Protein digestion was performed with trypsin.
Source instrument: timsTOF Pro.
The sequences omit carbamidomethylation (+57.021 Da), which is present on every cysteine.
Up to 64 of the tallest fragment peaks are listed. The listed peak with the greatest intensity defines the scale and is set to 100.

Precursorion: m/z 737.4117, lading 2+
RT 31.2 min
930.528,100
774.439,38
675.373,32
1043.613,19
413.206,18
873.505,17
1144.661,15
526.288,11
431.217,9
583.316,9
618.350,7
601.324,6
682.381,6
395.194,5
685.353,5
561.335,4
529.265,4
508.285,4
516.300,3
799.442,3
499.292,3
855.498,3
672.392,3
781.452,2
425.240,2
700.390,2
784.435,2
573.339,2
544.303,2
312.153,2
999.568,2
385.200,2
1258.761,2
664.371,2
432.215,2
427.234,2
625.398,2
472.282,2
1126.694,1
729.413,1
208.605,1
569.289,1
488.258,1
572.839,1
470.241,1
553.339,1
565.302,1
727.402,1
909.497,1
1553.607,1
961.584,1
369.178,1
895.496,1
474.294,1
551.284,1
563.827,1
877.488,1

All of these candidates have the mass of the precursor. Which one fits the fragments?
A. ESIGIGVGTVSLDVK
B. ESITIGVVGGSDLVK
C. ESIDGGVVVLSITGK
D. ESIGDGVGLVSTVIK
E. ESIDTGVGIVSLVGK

Choice B, ESITIGVVGGSDLVK. Totals of matched b and y ions: 4 for A, 14 for B, 2 for C, 2 for D and 2 for E.

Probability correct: 99%
Interpreted peaks:
ion	m/z
y(10)	930.528
y(8)	774.439
y(7)	675.373
y(11)	1043.613
b(4)-H2O	413.206
y(9)	873.505
y(12)	1144.661
b(5)-H2O	526.288
b(4)	431.217
b(6)-H2O	583.316
y(6)	618.350
b(6)	601.324
b(7)-H2O	682.381
y(5)	561.335
y(9)-H2O	855.498
a(7)	672.392
b(8)-H2O	781.452
b(7)	700.390
b(5)	544.303
b(3)-H2O	312.153
y(14)-NH3++	664.371
y(12)++	572.839
b(10)-H2O	895.496
y(4)	474.294
y(12)-H2O++	563.827